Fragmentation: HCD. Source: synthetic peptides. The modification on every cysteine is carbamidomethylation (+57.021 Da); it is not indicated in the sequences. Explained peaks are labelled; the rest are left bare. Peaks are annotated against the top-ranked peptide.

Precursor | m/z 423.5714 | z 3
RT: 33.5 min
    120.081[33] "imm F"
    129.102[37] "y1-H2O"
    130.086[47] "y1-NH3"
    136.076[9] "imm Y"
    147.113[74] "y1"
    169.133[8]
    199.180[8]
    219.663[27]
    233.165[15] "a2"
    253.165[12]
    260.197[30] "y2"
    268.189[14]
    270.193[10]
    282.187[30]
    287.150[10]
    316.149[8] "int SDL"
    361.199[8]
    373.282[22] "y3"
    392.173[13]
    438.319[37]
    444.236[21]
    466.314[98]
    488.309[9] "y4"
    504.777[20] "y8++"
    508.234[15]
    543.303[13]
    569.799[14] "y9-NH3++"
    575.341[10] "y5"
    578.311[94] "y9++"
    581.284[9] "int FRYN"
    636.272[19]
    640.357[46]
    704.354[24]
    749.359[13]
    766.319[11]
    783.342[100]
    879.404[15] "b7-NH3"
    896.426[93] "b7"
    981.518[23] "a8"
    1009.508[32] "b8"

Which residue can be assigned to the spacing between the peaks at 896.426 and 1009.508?
Measured gap 113.082 versus residue mass 113.084: a match to leucine or isoleucine (L/I).

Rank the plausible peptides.
- LFRYNSDLIK, 0.99

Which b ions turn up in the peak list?
b7 and b8.